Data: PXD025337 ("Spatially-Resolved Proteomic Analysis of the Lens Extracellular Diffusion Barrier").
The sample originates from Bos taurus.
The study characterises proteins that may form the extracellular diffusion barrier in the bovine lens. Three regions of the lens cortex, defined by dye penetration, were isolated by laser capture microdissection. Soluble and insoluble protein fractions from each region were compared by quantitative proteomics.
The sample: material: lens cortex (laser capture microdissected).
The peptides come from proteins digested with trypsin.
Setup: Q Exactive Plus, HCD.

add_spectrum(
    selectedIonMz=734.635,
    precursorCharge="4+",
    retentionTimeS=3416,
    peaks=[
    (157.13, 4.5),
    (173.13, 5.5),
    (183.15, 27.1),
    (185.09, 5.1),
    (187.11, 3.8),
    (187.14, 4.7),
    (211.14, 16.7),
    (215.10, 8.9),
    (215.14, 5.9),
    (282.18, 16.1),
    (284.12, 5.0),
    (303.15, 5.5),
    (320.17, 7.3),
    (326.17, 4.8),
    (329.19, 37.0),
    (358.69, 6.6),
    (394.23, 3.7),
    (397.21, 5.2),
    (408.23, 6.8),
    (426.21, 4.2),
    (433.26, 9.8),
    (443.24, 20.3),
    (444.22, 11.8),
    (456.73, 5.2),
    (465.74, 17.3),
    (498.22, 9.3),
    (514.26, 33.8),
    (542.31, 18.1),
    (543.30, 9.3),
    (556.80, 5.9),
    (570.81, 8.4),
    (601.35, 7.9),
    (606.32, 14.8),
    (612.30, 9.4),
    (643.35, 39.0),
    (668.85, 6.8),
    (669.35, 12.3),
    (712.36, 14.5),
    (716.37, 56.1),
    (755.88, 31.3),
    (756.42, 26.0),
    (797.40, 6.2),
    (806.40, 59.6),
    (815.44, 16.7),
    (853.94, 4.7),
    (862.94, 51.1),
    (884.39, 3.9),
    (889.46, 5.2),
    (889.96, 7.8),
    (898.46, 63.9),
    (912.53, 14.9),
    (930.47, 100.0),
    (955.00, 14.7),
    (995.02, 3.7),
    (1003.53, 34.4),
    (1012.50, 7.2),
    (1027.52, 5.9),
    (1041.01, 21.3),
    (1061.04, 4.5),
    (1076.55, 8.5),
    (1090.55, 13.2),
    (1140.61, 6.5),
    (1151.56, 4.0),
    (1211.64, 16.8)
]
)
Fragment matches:
329.19,y_3
443.24,y_4
542.31,y_5
643.35,y_6
912.53,y_9
612.30,y_12++
668.85,y_13++
712.36,y_14++
755.88,y_15++
806.40,y_16++
862.94,y_17++
898.46,y_18++
955.00,y_19++
1003.53,y_20++
1061.04,y_21++
320.17,b_2
433.26,b_3
601.35,b_5
716.37,b_6
358.69,b_6++
815.44,b_7
408.23,b_7++
930.47,b_8
465.74,b_8++
1027.52,b_9
514.26,b_9++
1140.61,b_10
570.81,b_10++
1211.64,b_11
606.32,b_11++
1012.50,b_19++
1041.01,b_20++
1090.55,b_21++
426.21,y_4-NH3
797.40,y_16-H2O++
853.94,y_17-H2O++
889.46,y_18-H2O++
889.96,y_18-NH3++
995.02,y_20-NH3++
303.15,b_2-NH3
456.73,b_8-H2O++
183.15,IP-CO internal
187.11,DV-CO internal
187.14,IT-CO internal
211.14,IP internal
215.10,DV internal
215.14,IT internal
282.18,IPA internal
284.12,PAD internal
326.17,DPL internal
397.21,IPAD internal
498.22,PADVD internal
Candidate: YRIPADVDPLAITSSLSSDGVLTVNGPR plus a sodium ion in place of a proton (+21.982 Da), site not determined
Est. probability: 0.90
Protein's organism: Bos taurus